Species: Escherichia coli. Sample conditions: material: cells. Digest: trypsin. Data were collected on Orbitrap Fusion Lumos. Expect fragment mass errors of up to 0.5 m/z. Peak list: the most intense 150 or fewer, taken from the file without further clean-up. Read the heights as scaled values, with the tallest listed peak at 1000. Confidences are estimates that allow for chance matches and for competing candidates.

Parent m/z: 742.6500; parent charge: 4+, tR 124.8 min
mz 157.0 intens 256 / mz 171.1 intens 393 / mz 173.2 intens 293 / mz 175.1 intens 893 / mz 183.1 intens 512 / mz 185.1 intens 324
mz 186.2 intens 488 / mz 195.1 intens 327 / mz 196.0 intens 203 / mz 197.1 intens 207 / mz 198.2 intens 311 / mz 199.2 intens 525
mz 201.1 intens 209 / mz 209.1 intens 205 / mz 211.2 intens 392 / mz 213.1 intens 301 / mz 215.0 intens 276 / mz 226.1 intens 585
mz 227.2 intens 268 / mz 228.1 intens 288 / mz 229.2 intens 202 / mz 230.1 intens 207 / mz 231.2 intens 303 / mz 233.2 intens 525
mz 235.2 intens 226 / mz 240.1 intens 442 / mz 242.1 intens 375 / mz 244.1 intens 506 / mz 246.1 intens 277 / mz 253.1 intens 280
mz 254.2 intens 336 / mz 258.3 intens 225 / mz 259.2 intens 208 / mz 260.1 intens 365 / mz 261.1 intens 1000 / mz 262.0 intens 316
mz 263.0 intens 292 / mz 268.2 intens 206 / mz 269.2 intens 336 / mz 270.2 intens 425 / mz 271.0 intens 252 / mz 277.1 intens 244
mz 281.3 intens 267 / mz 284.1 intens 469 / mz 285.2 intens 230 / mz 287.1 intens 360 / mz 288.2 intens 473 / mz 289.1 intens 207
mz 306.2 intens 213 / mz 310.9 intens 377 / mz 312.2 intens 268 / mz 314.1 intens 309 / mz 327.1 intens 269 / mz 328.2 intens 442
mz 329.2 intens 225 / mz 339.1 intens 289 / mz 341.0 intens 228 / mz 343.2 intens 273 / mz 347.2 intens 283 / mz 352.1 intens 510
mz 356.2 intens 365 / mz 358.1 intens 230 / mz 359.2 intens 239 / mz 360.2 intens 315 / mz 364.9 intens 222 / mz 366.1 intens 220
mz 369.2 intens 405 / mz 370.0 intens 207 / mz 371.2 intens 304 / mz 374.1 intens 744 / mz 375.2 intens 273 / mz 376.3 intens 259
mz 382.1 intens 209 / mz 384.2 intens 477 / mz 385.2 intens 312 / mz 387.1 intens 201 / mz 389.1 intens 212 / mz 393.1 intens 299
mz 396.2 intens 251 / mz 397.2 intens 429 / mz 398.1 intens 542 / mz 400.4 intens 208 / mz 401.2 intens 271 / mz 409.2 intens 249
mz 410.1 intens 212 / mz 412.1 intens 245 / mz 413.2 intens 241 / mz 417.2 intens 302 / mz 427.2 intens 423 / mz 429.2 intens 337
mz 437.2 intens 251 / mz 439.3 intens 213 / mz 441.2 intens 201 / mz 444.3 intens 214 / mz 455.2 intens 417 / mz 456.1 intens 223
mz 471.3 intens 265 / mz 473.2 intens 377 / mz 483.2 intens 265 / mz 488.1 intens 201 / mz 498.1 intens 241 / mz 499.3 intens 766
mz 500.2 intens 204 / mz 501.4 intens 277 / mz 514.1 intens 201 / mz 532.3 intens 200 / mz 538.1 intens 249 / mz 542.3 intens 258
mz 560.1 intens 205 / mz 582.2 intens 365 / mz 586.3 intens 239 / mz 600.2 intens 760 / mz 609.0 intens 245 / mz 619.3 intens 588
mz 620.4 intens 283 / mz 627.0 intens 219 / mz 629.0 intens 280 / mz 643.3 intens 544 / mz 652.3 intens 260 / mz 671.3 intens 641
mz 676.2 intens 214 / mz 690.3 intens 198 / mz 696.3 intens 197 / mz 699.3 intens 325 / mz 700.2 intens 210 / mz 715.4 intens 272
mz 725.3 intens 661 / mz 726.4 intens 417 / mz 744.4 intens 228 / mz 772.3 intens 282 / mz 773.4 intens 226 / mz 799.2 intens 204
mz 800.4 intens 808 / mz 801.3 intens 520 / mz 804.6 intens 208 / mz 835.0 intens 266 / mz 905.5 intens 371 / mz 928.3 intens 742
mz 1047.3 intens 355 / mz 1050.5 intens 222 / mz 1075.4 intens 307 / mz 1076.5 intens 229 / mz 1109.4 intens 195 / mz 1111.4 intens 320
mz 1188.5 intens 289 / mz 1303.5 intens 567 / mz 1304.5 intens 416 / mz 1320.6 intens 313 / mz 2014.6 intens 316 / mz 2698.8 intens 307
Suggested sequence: NRIDTAEQFIDKVASSSSITGKPYIVK [secure]
Modifications: none; Molecular formula: C131H215N35O43; Mass error: -0.1 ppm; Matched intensity: 23%; Bonds covered: 15 of 26; Protein: Uncharacterized protein YfeK (yfeK, Q47702); Species: Escherichia coli; Observed mass: 2966.571 Da
Peaks accounted for: 228.1 [y2-H2O], 246.1 [y2], 253.1 [b2-H2O], 356.2 [a3], 359.2 [y3], 374.1 [y6++], 384.2 [b3], 401.2 [b7++], 499.3 [b4], 500.2 [b4 isotope], 582.2 [b5-H2O], 600.2 [b5], 619.3 [y5], 620.4 [y5 isotope], 652.3 [b11++], 671.3 [b6], 772.3 [a7], 800.4 [b7], 804.6 [y7], 905.5 [y8], 928.3 [b8], 1075.4 [b9], 1076.5 [b9 isotope], 1111.4 [b21++], 1188.5 [b10], 1303.5 [b11], 1304.5 [b11 isotope]